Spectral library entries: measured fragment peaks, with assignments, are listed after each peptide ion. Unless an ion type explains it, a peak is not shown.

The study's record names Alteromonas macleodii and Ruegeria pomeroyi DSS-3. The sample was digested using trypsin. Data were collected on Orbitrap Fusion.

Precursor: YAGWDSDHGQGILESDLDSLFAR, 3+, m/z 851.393
159.092 35 W immonium
175.119 26 y1
186.088 12 internal GQ
207.113 100 a2
215.139 16 internal LE-CO
235.108 55 b2
243.133 21 internal LE
246.156 12 y2
292.130 20 b3
393.224 23 y3
506.308 11 y4
593.339 78 y5
708.367 55 y6
821.451 56 y7
936.478 46 y8
1023.509 85 y9
1134.540 14 y10-H2O
1152.552 64 y10
1159.540 23 y21++
1174.447 29 b11
1265.638 49 y11
1287.539 29 b12
1435.742 18 y13
1620.827 16 y15
Posterior probability: 99%

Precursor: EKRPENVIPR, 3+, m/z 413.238
158.092 7 y1-NH3
175.119 50 y1
254.161 8 y2-H2O
255.145 20 y2-NH3
272.171 100 y2
368.690 7 b6-H2O++
385.255 46 y3
396.237 8 b3-H2O
407.234 7 p-H2O+++
484.324 21 y4
490.785 16 y8++
554.833 8 y9++
598.366 9 y5
622.330 16 b5-H2O
736.372 19 b6-H2O
754.383 8 b6
835.441 7 b7-H2O
Posterior probability: 99%